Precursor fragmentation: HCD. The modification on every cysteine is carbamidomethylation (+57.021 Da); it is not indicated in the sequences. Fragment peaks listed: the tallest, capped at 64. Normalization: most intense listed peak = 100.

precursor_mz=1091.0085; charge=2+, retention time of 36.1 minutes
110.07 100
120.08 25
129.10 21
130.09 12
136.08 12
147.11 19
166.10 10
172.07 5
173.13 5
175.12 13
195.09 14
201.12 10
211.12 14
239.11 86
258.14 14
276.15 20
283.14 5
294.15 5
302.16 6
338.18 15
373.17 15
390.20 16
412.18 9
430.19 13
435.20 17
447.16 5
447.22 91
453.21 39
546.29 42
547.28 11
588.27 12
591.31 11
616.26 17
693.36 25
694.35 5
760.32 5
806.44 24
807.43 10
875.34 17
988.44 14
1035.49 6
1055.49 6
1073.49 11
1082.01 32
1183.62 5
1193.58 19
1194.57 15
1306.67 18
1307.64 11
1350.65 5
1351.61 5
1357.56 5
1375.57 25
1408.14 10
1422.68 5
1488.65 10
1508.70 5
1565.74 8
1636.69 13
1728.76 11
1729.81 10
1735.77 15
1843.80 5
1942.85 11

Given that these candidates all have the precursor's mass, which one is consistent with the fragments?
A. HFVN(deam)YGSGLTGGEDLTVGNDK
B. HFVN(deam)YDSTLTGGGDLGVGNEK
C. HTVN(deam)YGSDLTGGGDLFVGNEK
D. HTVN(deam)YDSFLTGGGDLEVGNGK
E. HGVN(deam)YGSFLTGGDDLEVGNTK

Option C.

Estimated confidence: high, 99%
Peak assignments: 110.07 = immonium H; 120.08 = immonium F; 129.10 = y1-H2O; 130.09 = y1-NH3; 136.08 = immonium Y; 147.11 = y1; 172.07 = int(GN); 173.13 = int(TV-CO); 201.12 = int(TV); 211.12 = a2; 239.11 = b2; 258.14 = y2-H2O; 276.15 = y2; 338.18 = b3; 373.17 = y3-NH3; 390.20 = y3; 430.19 = y4-NH3; 435.20 = b4-H2O; 447.22 = y4; 453.21 = b4; 546.29 = y5; 588.27 = a5; 616.26 = b5; 693.36 = y6; 760.32 = b7; 806.44 = y7; 875.34 = b8; 988.44 = b9; 1035.49 = y10; 1082.01 = prec-H2O^2+; 1193.58 = y12; 1306.67 = y13; 1357.56 = b14-H2O; 1375.57 = b14; 1488.65 = b15; 1508.70 = y15; 1565.74 = y16; 1843.80 = y18